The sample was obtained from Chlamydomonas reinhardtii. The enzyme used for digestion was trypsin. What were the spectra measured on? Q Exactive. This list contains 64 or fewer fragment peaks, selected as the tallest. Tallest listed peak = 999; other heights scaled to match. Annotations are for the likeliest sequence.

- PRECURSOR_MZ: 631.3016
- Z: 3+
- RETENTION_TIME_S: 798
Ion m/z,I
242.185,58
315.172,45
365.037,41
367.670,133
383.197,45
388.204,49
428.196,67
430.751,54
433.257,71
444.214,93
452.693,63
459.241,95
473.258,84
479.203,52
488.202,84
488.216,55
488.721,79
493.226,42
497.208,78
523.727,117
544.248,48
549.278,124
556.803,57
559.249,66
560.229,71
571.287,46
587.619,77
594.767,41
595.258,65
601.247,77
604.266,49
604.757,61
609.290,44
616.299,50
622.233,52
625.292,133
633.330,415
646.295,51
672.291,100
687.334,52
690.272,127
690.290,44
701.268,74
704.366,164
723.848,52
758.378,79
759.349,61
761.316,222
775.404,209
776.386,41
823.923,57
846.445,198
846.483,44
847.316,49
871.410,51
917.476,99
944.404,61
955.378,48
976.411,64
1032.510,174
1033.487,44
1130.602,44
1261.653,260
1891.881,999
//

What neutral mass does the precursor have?
Mass (neutral) 1890.883 Da, computed as (m/z − 1.00728) × 3.

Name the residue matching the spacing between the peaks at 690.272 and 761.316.
The residue matching the gap of 71.044 is alanine (A), residue mass 71.037.

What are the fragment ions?
y(5) 633.330
y(6) +A 704.366
y(7) +A 775.404
y(7)²⁺ 388.204
y(8) +A 846.445
y(9) +A 917.476
y(9)²⁺ 459.241
y(10) +D 1032.510
y(14)²⁺ 723.848
y(15)²⁺ +A 759.349
y(16)³⁺ +K 549.278
y(17)³⁺ +D 587.619
b(6) 690.272
b(7) +A 761.316
b(9)²⁺ +VD 488.202
b(10)²⁺ +A 523.727
b(11)²⁺ +A 559.249
b(12)²⁺ +A 594.767
y(5)-NH3 616.299
y(6)-NH3 687.334
y(7)-NH3 758.378
b(4)-H2O 428.196
b(9)-H2O²⁺ 479.203
precursor-H2O³⁺ 625.292
precursor 1891.881

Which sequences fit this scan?
1. MDKAEDAVDAAAASNEKR - very high, 99%